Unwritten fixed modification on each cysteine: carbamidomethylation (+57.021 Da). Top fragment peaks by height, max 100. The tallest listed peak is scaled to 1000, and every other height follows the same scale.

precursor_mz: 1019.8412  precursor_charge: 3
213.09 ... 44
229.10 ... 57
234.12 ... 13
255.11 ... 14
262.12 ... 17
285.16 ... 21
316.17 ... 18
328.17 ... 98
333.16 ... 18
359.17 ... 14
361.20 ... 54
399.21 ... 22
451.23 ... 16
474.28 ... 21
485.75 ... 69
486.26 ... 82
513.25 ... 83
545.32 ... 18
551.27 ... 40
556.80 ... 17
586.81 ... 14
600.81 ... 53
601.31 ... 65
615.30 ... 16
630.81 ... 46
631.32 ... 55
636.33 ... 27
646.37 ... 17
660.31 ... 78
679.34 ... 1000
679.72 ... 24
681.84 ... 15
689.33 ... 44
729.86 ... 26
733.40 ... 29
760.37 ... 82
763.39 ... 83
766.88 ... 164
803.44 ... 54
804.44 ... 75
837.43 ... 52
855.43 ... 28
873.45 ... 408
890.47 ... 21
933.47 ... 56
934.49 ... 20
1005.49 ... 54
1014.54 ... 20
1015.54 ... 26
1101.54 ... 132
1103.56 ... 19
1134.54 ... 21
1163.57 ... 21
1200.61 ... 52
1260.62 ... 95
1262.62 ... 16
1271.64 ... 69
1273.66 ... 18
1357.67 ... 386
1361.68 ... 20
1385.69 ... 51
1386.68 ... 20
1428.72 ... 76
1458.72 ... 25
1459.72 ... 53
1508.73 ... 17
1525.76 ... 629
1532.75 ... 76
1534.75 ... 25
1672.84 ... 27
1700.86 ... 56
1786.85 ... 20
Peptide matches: {"[Carbamyl]-KGMDTLALPMVANFPAPPTEEASTAIWR": "uncertain, 45%", "something else": "uncertain, 55%"}
What each peak is: 229.10 = b4-H2O++; 234.12 = int(NF-CO); 262.12 = int(NF); 285.16 = int(VAN); 316.17 = int(FPA); 328.17 = int(PMV); 333.16 = int(ANF); 361.20 = y2; 399.21 = int(PMVA); 474.28 = y3; 485.75 = b9++; 486.26 = b9++ isotope; 513.25 = int(PMVAN); 545.32 = y4; 551.27 = b10++; 600.81 = b11++; 601.31 = b11++ isotope; 630.81 = y11++; 631.32 = y11++ isotope; 636.33 = b12++; 646.37 = y5; 660.31 = int(PMVANF); 679.34 = y12++; 689.33 = b6; 733.40 = y6; 760.37 = b7; 763.39 = y14++; 766.88 = b14++; 804.44 = y7; 855.43 = b8-H2O; 873.45 = b8; 933.47 = y8; 1101.54 = b10; 1163.57 = y10; 1200.61 = b11; 1260.62 = y11; 1271.64 = b12; 1357.67 = y12; 1385.69 = b13; 1428.72 = y13; 1508.73 = y14-NH3; 1525.76 = y14; 1532.75 = b14; 1672.84 = y15; 1700.86 = b16; 1786.85 = y16

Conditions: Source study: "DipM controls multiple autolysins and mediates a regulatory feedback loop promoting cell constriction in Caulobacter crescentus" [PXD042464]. Organism(s): Caulobacter vibrioides. Sample conditions: strain: NA1000 derivative; material: cells; extract: anti-FLAG co-immunoprecipitation after formaldehyde crosslinking. The peptides result from digestion with trypsin. Fragmentation by HCD; spectra measured on Q Exactive Plus.